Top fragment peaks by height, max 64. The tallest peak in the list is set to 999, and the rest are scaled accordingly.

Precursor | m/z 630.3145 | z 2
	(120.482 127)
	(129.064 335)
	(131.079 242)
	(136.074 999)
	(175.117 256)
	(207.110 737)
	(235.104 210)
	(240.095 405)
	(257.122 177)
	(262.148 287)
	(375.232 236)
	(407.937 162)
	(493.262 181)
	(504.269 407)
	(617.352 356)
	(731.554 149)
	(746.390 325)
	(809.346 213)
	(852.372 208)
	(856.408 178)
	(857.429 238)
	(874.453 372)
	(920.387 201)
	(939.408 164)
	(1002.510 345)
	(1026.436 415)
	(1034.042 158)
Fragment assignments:
- 175.117: y1 +R
- 262.148: y2 +S
- 375.232: y3 +L
- 504.269: y4 +E
- 617.352: y5 +I
- 746.390: y6 +E
- 874.453: y7 +Q
- 1002.510: y8 +Q
- 857.429: y7-NH3
- 240.095: b2-H2O
Candidate: EQQQEIELSR (prob. 0.99)
Mods: none
Formula: C51H86N16O21
Precursor error: -0.7 ppm
Explained intensity: 40%
Order not shown by the fragments: E1-Q2

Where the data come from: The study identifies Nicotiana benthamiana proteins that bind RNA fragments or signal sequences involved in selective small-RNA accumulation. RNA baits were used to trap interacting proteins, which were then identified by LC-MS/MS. Sample conditions: organism: Nicotiana benthamiana. Cleavage enzyme: trypsin. Recorded with HCD fragmentation (instrument: Orbitrap Exploris 480).